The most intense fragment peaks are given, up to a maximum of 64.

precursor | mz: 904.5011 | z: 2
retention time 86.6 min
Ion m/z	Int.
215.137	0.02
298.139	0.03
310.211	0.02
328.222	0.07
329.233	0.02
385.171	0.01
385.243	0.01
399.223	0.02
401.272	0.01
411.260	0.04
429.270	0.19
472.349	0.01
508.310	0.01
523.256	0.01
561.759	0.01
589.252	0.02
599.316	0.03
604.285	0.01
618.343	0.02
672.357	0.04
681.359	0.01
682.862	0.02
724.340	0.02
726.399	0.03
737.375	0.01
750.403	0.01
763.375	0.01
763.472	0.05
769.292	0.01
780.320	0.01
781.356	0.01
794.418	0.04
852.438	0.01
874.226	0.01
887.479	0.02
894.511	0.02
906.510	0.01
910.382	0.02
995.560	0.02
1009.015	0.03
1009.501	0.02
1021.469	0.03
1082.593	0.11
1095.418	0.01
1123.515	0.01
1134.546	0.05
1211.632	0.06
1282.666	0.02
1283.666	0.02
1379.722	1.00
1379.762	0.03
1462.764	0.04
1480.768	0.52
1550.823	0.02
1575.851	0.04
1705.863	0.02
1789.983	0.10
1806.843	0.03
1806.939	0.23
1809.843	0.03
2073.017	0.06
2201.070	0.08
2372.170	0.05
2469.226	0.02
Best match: TLITPAESTMYQLLVK
Match confidence: 99%
Competing matches: nothing close
Precursor error: +4.2 ppm
Intensity explained: 65%
Cleavages seen: 10 of 15
Residues the ladder does not order: T1-L2, Y11-Q12, L13-K16
Fragment matches: 215.137 b(2), 298.139 internal PAE, 310.211 b(3)-H2O, 328.222 b(3), 385.171 internal PAES, 401.272 a(4), 411.260 b(4)-H2O, 429.270 b(4), 472.349 y(4), 508.310 b(5)-H2O, 681.359 y(12)-H2O²⁺, 726.399 b(7), 763.472 y(6), 894.511 y(7), 995.560 y(8), 1082.593 y(9), 1211.632 y(10), 1282.666 y(11), 1283.666 y(11) M+1, 1379.722 y(12), 1462.764 y(13)-H2O, 1480.768 y(13), 1575.851 y(14)-H2O

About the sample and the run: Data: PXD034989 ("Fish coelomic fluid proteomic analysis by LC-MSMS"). Digested with trypsin. Recorded on timsTOF Pro.